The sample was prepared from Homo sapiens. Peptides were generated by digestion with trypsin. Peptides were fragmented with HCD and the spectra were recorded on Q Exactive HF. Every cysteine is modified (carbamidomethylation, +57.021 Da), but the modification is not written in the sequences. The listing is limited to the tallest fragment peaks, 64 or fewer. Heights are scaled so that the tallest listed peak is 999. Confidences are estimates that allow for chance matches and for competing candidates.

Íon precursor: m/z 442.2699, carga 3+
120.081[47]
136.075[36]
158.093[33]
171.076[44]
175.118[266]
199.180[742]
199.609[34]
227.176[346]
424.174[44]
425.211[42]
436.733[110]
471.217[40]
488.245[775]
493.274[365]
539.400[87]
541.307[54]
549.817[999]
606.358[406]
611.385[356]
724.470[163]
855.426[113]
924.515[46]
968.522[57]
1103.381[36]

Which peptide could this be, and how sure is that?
{"LLLILRDPSER": "high, 99%"}

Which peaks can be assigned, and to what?
ion	m/z
y1-NH3	158.093
y1	175.118
a2	199.180
b2	227.176
y7 2+	436.733
y4-NH3	471.217
y4	488.245
y8 2+	493.274
y9-NH3 2+	541.307
y9 2+	549.817
y10 2+	606.358
y7-NH3	855.426
y8-NH3	968.522

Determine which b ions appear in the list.
b2.

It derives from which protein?
Heparan sulfate glucosamine 3-O-sulfotransferase 1 (HS3ST1, O14792), residues 142 to 152.